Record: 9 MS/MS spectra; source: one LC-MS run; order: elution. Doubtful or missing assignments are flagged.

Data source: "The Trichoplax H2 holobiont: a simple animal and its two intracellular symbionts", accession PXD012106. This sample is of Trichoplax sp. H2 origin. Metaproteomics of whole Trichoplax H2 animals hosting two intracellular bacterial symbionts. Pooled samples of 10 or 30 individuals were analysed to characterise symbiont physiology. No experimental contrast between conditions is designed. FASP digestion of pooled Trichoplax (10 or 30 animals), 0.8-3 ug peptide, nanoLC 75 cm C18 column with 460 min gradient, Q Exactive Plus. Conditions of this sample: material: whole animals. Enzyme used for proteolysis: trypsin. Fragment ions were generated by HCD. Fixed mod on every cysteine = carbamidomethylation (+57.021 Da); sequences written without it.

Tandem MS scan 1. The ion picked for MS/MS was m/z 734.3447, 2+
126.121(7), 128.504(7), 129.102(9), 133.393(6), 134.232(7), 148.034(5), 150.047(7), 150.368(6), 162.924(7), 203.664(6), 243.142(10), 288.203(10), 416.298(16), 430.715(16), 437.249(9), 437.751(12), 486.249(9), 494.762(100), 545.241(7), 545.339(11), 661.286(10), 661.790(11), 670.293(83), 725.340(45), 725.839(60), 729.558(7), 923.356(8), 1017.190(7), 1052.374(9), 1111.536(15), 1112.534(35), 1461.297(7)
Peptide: SNYN[+0.9840]DRGDEIRK
P(correct): 0.70
Alternative assignments: none found
Labelled peaks: 129.102 (y1-H2O), 416.298 (y3), 437.249 (y7++), 486.249 (y8-NH3++), 494.762 (y8++), 545.339 (y4), 661.286 (b11++), 661.790 (b11++ M+1), 725.340 (precursor-H2O++), 725.839 (precursor-NH3++), 923.356 (b8)

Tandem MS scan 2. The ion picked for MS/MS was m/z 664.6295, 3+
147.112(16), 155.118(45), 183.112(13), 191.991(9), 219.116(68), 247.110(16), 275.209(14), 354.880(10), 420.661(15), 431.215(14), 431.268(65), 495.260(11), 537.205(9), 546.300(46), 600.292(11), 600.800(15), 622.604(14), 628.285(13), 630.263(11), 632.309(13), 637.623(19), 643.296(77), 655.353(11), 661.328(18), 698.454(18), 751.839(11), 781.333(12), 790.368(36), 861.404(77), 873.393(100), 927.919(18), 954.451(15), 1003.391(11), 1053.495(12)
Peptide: M[+15.9949]VNEAEQYKAEDDKQR plus a sodium ion in place of a proton (+21.982 Da), site not determined
P(correct): 0.90
Alternative assignments: none found
From protein: Heat shock cognate protein 70 (TRIADDRAFT_38294, B3S8M5)
Labelled peaks: 183.112 (b2-CH4SO), 219.116 (a2), 247.110 (b2), 431.215 (y7++), 431.268 (y3), 495.260 (y8++), 546.300 (y4), 632.309 (y10-NH3++), 643.296 (precursor-CH4SO+++), 661.328 (y5), 751.839 (y12++), 790.368 (y6), 861.404 (y7), 873.393 (y14++), 1003.391 (b8)

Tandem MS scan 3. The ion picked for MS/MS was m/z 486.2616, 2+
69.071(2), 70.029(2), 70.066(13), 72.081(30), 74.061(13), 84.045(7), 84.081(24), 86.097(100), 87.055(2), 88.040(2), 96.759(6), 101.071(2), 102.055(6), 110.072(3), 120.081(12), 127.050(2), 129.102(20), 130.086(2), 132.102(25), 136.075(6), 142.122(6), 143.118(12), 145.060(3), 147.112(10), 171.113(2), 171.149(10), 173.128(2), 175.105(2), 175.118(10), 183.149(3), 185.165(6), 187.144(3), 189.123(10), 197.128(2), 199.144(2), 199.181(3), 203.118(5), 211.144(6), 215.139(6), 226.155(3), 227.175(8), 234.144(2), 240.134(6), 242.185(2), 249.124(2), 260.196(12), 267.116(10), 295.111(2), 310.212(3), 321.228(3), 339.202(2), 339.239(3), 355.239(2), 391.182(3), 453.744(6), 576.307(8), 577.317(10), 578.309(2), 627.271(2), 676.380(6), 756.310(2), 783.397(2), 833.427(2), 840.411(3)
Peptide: KPLQNSN[+0.9840]GI
P(correct): 0.60
Alternative assignments: none found
Labelled peaks: 70.066 (immonium P), 84.045 (immonium Q-NH3), 84.081 (immonium K-NH3), 86.097 (immonium L/I), 87.055 (immonium N), 101.071 (immonium Q), 132.102 (y1), 171.113 (y2-H2O), 189.123 (y2), 226.155 (b2), 321.228 (b3-H2O), 339.202 (int(PLQ)), 339.239 (b3), 391.182 (y4), 783.397 (b7)

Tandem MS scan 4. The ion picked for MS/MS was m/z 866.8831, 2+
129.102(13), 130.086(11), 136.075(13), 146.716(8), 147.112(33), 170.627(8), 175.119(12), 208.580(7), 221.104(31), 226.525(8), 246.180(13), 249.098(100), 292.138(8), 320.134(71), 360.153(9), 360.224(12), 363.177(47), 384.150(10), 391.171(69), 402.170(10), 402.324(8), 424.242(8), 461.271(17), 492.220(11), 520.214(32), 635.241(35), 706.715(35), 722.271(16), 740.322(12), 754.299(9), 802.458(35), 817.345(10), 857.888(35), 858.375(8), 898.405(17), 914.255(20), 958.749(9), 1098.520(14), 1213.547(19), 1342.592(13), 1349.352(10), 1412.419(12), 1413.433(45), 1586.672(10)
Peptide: VN[-17.0265]GHEDSLCNYTNVK
P(correct): 0.70
Alternative assignments: none found
Labelled peaks: 129.102 (y1-H2O), 130.086 (y1-NH3), 136.075 (immonium Y), 147.112 (y1), 246.180 (y2), 360.224 (y3), 363.177 (a4), 391.171 (b4), 461.271 (y4), 492.220 (a5), 520.214 (b5), 635.241 (b6), 722.271 (b7), 740.322 (y12++), 817.345 (y14++), 858.375 (precursor-NH3++), 898.405 (y7), 1098.520 (y9), 1213.547 (y10), 1342.592 (y11)

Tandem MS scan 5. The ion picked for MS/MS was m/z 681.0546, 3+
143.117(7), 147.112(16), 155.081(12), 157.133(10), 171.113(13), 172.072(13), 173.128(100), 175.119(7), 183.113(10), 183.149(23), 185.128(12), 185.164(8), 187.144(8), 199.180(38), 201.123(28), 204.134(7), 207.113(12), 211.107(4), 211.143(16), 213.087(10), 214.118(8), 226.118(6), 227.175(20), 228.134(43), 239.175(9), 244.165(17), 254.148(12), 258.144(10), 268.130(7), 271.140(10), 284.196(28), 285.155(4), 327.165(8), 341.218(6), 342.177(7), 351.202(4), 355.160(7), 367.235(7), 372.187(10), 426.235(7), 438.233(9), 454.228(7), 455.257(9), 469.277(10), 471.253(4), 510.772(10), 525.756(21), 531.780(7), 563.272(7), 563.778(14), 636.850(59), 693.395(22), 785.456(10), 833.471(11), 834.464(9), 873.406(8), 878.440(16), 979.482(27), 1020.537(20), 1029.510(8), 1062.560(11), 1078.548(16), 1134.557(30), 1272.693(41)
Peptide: SIGNVALLPINTSYKGPAPK picked at isotope +1
P(correct): 0.98
Alternative assignments: none found
Formula: C93H154N24O27
Explained intensity: 44%
Cleavages seen: 10 of 19
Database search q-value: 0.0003
From protein: Actin-related protein 2/3 complex subunit 3 (TRIADDRAFT_28737, B3S4J4)
Labelled peaks: 147.112 (y1), 173.128 (a2), 183.113 (b2-H2O), 201.123 (b2), 226.118 (int(GPA)), 244.165 (y2), 258.144 (b3), 271.140 (int(GNV)), 284.196 (int(VAL)), 285.155 (int(IGN)), 342.177 (int(GNVA)), 355.160 (b4-NH3), 372.187 (b4), 426.235 (int(PINT)), 454.228 (b5-NH3), 469.277 (y5), 471.253 (b5), 531.780 (y10++), 636.850 (y12++), 693.395 (y13++), 785.456 (y15++), 1062.560 (y10), 1272.693 (y12)

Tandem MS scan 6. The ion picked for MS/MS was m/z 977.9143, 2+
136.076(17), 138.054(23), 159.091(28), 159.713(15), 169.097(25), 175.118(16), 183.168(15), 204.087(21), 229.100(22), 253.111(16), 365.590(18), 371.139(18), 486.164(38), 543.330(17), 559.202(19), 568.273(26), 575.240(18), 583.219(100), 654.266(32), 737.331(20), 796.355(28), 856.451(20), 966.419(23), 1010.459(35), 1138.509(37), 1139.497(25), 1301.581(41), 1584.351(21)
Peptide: CIN[-17.0265]DPAYQDVNNTYER
P(correct): 0.75
Alternative assignments: none found
Labelled peaks: 136.076 (immonium Y), 169.097 (int(PA)), 175.118 (y1), 371.139 (b3), 486.164 (b4), 568.273 (y4), 583.219 (b5), 654.266 (b6), 796.355 (y6), 1010.459 (y8), 1138.509 (y9), 1301.581 (y10)

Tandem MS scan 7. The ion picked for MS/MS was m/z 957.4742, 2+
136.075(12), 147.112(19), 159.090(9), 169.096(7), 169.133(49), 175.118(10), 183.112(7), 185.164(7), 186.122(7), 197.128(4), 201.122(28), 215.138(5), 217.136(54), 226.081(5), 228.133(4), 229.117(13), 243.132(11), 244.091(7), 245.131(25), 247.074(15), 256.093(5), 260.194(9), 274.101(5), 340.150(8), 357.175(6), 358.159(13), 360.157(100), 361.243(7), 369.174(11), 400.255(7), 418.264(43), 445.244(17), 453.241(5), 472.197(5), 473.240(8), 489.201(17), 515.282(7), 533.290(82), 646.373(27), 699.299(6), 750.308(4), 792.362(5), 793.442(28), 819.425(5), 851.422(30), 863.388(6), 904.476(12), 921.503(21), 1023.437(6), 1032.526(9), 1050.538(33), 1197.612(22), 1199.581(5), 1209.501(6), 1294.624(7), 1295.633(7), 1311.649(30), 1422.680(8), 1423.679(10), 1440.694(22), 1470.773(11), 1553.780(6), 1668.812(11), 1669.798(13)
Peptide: IMDIENFEQFLN[+0.9840]GTIK picked at isotope +1
P(correct): 0.90
Alternative assignments: none found
Formula: C86H133N19O28S
Explained intensity: 78%
Cleavages seen: 14 of 15
From protein: Large ribosomal subunit protein eL22 (TRIADDRAFT_18459, B3RI65)
Labelled peaks: 147.112 (y1), 197.128 (int(TI-H2O)), 201.122 (int(DI-CO)), 215.138 (int(TI)), 217.136 (a2), 226.081 (int(EN-H2O)), 229.117 (int(DI)), 243.132 (int(IE)), 244.091 (int(EN)), 245.131 (b2), 247.074 (int(MD)), 256.093 (int(N[+0.9840]GT-H2O)), 260.194 (y2), 274.101 (int(N[+0.9840]GT)), 340.150 (int(DIE-H2O)), 357.175 (int(IEN)), 358.159 (int(DIE)), 360.157 (b3), 361.243 (y3), 400.255 (y4-H2O), 418.264 (y4), 445.244 (a4), 473.240 (b4), 489.201 (int(MDIE)), 515.282 (y5-H2O), 533.290 (y5), 646.373 (y6), 699.299 (b6-NH3), 793.442 (y7), 863.388 (b7), 904.476 (y8-NH3), 921.503 (y8), 1032.526 (y9-H2O), 1050.538 (y9), 1197.612 (y10), 1294.624 (y11-NH3), 1295.633 (y11-NH3 M+1), 1311.649 (y11), 1422.680 (y12-H2O), 1423.679 (y12-NH3), 1440.694 (y12), 1553.780 (y13), 1668.812 (y14)

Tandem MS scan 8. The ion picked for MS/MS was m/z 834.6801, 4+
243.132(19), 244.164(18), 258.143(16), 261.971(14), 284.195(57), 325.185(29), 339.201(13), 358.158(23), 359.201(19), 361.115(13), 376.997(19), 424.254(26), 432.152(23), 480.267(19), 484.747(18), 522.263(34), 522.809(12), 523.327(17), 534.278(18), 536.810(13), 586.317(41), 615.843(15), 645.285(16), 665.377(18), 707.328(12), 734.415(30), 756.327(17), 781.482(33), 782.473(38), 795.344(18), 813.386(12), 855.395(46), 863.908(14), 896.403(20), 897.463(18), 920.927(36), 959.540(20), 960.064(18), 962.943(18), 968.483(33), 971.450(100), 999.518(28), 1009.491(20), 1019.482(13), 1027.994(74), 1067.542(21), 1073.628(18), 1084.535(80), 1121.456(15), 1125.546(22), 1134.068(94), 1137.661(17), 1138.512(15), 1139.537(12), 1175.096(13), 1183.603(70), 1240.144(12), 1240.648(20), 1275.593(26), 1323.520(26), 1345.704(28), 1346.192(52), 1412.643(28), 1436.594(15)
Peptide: LVAMNDPNIVVLITNTNVHHELTGSEYPSR picked at isotope +2
P(correct): 0.99
Alternative assignments: none found
Formula: C145H233N41O47S
Explained intensity: 61%
Cleavages seen: 17 of 29
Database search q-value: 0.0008
From protein: Galactokinase (TRIADDRAFT_53667, B3RPU6)
Labelled peaks: 243.132 (int(EL)), 284.195 (b3), 325.185 (int(PNI)), 359.201 (y3), 361.115 (int(MND)), 424.254 (int(PNIV)), 432.152 (int(AMND)), 522.263 (y4), 813.386 (y14++), 855.395 (b8), 863.908 (y15++), 896.403 (y8), 897.463 (y24+++), 920.927 (y16++), 962.943 (y17-NH3++), 968.483 (b9), 971.450 (y17++), 1009.491 (y9), 1019.482 (y18-NH3++), 1027.994 (y18++), 1067.542 (b10), 1084.535 (y19++), 1125.546 (y20-NH3++), 1134.068 (y20++), 1175.096 (y21-NH3++), 1183.603 (y21++), 1240.144 (y22++), 1240.648 (y22++ M+1), 1275.593 (y11), 1345.704 (y24++), 1412.643 (y12)

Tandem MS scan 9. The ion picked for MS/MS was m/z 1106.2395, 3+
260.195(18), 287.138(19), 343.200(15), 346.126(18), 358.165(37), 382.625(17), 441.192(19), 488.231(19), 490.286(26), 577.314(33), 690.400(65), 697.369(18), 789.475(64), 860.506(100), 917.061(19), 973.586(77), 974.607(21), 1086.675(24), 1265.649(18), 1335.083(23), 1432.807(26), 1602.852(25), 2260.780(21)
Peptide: NTAAVM[+15.9949]LIDHISSNETGLTDELIAVLSELTK picked at isotope +2
P(correct): 0.80
Alternative assignments: NTAAVM[+15.9949]LIDHISSN[+0.9840]ETGLTDELIAVLSELTK picked at isotope +1 0.05
Deamidation and a 13C precursor both add about 1 Da.
From protein: Acetyl-CoA carboxylase (TRIADDRAFT_22916, B3RSH2)
Labelled peaks for the first candidate: 287.138 (b3), 346.126 (int(TDE)), 358.165 (b4), 490.286 (y4), 577.314 (y5), 690.400 (y6), 789.475 (y7), 860.506 (y8), 973.586 (y9), 1086.675 (y10)